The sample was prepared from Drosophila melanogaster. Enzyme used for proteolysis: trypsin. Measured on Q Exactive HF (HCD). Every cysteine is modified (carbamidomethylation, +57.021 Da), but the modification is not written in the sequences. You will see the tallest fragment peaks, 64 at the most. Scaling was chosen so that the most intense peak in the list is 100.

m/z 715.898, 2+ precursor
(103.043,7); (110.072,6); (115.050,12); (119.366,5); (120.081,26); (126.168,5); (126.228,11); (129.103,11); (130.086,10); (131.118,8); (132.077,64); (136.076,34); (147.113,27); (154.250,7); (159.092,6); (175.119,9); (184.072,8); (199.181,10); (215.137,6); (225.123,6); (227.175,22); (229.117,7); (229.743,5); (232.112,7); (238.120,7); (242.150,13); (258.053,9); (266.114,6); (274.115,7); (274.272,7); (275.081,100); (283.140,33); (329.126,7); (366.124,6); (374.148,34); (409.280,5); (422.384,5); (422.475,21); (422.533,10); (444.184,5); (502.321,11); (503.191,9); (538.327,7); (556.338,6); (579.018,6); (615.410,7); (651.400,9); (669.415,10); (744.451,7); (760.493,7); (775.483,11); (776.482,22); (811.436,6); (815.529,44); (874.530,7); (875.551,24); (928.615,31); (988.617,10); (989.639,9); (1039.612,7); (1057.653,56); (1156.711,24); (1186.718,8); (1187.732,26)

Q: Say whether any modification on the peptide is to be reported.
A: Negative.

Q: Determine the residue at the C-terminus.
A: Lysine, K.

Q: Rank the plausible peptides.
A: NCVEIVTLLLEK
Certainty: 0.99

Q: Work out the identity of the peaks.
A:
  147.113 y1
  502.321 y4
  615.410 y5
  815.529 y7
  928.615 y8
  1057.653 y9
  1156.711 y10
  275.081 b2
  374.148 b3
  503.191 b4
  129.103 y1-H2O
  130.086 y1-NH3
  258.053 b2-NH3

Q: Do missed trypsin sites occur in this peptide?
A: Count: 0.

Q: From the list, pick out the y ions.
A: y1, y4, y5, y7, y8, y9 and y10.

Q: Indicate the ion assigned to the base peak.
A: The peak at m/z 275.081 is b2: the first 2 residues (NC), charge 1+.